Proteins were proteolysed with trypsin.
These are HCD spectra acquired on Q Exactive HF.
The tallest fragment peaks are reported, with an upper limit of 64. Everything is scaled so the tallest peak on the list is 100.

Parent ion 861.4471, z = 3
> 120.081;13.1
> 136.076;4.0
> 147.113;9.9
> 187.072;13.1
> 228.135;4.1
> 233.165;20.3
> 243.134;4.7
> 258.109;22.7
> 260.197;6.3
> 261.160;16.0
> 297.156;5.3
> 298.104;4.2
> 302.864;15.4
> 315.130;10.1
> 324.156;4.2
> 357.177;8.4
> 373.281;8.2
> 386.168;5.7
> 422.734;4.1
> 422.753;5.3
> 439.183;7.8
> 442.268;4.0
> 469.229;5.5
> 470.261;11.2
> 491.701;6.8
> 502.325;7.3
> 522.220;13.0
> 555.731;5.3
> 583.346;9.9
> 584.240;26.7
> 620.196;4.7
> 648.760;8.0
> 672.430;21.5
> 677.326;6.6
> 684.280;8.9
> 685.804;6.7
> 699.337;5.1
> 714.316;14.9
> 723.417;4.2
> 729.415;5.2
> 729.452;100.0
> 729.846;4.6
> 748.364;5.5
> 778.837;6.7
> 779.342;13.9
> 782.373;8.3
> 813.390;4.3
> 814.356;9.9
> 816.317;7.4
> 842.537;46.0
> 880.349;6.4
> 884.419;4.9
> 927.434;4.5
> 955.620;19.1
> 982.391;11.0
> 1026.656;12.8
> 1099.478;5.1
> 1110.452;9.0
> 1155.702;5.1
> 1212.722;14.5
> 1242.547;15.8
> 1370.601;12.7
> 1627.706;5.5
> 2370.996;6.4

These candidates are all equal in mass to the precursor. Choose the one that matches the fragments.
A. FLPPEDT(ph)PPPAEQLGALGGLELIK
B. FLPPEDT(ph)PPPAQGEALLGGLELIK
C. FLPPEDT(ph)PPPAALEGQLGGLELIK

The peptide is FLPPEDT(ph)PPPAQGEALLGGLELIK (B). The matched b and y ions number 11 for A, 17 for B and 11 for C.

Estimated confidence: very high
Ion assignments: y1 at 147.113 | y2 at 260.197 | y3 at 373.281 | y4 at 502.325 | y6 at 672.430 | y7 at 729.452 | y8 at 842.537 | y9 at 955.620 | y10 at 1026.656 | y11 at 1155.702 | y12 at 1212.722 | b2 at 261.160 | b6 at 699.337 | b7 at 880.349 | b11 at 1242.547 | b12 at 1370.601 | b15 at 1627.706 | b7-H3PO4 at 782.373 | a2 at 233.165 | internal GE at 187.072 | internal LGG at 228.135 | internal LE at 243.134 | internal GEA at 258.109 | internal PAQ at 297.156 | internal QGE at 315.130 | internal PPE at 324.156 | internal GGLE at 357.177 | internal AQGE at 386.168 | internal PPED at 439.183 | internal PPEDT(ph) at 620.196 | imm F at 120.081